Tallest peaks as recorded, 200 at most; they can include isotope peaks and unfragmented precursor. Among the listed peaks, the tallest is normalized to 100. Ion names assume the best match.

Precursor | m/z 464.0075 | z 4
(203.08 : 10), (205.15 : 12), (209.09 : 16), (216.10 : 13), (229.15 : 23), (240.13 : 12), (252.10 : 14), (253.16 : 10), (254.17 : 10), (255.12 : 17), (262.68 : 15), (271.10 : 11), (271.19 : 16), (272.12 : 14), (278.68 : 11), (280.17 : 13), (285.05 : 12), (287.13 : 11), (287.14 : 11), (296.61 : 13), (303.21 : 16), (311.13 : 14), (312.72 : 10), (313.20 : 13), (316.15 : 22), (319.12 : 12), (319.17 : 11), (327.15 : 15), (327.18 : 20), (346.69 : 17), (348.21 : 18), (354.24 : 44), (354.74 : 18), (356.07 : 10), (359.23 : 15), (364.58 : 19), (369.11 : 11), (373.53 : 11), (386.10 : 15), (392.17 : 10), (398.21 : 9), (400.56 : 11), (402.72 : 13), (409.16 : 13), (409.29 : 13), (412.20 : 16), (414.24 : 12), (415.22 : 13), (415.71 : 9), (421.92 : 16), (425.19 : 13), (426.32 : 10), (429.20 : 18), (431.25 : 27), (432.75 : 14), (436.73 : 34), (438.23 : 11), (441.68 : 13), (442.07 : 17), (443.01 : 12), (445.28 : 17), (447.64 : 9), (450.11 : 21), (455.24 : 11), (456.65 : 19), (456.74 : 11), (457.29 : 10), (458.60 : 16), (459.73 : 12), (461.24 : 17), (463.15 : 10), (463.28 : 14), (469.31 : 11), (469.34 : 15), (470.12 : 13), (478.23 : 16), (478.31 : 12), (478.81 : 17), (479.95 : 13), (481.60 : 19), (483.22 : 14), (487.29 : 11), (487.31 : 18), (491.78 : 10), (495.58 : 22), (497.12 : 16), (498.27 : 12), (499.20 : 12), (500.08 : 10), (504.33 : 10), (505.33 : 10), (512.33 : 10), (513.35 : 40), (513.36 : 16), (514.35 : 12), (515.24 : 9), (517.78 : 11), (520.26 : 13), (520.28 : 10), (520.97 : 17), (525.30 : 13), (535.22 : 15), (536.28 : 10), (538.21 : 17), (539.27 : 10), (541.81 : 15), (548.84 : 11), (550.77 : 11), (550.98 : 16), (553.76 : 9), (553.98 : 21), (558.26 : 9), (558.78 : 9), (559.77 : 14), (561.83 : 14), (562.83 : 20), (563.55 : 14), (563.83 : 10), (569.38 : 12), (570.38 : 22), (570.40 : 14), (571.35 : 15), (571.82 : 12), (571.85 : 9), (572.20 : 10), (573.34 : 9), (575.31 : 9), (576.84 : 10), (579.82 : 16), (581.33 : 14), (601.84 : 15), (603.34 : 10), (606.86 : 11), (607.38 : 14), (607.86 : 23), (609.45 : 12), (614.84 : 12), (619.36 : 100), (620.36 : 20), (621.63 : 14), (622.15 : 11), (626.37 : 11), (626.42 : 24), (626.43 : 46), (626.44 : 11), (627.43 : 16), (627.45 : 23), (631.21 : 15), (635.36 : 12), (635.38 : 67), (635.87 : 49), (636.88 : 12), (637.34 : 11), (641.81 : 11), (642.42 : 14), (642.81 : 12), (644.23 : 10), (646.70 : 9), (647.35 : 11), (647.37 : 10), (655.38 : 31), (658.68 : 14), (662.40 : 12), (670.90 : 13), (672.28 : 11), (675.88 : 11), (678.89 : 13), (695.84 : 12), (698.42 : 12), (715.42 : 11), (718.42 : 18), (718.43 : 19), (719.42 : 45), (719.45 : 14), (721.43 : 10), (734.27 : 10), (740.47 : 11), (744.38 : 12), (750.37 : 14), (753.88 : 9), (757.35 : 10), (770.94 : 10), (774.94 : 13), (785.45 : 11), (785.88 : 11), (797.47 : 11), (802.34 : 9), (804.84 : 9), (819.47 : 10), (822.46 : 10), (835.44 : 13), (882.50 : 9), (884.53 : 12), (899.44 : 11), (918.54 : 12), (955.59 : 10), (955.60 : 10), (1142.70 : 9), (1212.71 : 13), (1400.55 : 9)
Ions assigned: 513.35 is y4, 626.43 is y5, 955.60 is y8, 478.31 is y8++, 571.35 is y9++, 1212.71 is y10, 606.86 is y10++, 635.38 is y11++, 670.90 is y12++, 719.42 is y13++, 479.95 is y13+++, 287.14 is b3, 469.31 is y8-H2O++, 562.83 is y9-NH3++, 626.37 is y11-H2O++, 774.94 is y14-H2O++, 514.35 is y4 isotope, 571.85 is y9++ isotope, 627.43 is y5 isotope
Interpretation: SAQEPAGAWSNKIRPIK (strong)
PTMs: none
Calculated monoisotopic mass: 1851.9955 Da
Precursor error: +2.9 ppm
Intensity explained: 13%
Backbone bonds with an ion: 9 of 16
Taxon: Mus musculus
Neutral mass: 1852.001 Da
Residues the ladder does not order: S1-Q3, S10-K12, R14-K17

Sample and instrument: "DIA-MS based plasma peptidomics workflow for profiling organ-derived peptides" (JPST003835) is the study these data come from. The material is from Mus musculus. Sample details: material: pancreas; extract: endogenous peptide extract. Proteolytic digestion was not part of the sample preparation. MS/MS acquired on timsTOF HT.